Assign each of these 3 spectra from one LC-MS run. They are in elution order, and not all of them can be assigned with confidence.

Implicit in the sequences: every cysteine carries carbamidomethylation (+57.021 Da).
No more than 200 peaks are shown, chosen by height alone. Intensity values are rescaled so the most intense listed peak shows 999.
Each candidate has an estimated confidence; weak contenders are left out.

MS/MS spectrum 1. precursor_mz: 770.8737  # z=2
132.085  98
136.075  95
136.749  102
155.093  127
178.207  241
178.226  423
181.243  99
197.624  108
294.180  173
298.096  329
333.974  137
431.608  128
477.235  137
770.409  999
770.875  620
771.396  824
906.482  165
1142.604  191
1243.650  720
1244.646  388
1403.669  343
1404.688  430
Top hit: HCTNAYMLVYIR, 0.90
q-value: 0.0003 | Species: Homo sapiens
Peaks accounted for: 136.08 = imm. Y | 298.10 = b2 | 770.88 = precursor(2+) | 1142.60 = y9 | 1243.65 = y10 | 1244.65 = y10 M+1 | 1403.67 = y11

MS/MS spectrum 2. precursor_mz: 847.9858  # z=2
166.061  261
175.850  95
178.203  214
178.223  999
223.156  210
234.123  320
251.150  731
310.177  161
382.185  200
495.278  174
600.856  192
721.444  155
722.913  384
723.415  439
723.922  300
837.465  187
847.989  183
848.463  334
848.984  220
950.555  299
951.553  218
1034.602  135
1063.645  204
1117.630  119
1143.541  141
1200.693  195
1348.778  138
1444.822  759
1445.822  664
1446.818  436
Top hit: IHPFHILIALETYK, 0.90
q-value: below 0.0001 | Species: Homo sapiens
Peaks accounted for: 223.16 = a2 | 251.15 = b2 | 310.18 = y2 | 382.19 = internal HPF | 495.28 = b4 | 600.86 = y10(2+) | 721.44 = internal PFHILI | 722.91 = y12(2+) | 723.42 = y12(2+) M+1 | 723.92 = y12(2+) M+2 | 837.47 = y7 | 847.99 = precursor(2+) | 950.56 = y8 | 951.55 = y8 M+1 | 1063.65 = y9 | 1200.69 = y10 | 1444.82 = y12 | 1445.82 = y12 M+1 | 1446.82 = y12 M+2

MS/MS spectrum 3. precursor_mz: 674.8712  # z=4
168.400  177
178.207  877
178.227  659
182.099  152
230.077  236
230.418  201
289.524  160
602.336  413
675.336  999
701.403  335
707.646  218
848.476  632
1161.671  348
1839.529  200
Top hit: DNAPPEKEVIESLLSLLFVQK[GG]GR, 0.60
Peaks accounted for: 230.08 = b2 | 602.34 = y4 | 701.40 = y5 | 848.48 = y6 | 1161.67 = y9

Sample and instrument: The biological source of the sample is Homo sapiens. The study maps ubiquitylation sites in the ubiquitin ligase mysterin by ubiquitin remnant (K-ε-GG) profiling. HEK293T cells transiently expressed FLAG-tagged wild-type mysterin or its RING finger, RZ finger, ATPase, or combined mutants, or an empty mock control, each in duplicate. Sample conditions: strain: HEK293T; material: cells; genotype: mysterin RING finger and RZ finger mutant (H4014N/H4509A) overexpression; extract: K-ε-GG ubiquitin remnant peptide enrichment. The proteins underwent trypsin digestion. Measured on Orbitrap Fusion Lumos (HCD).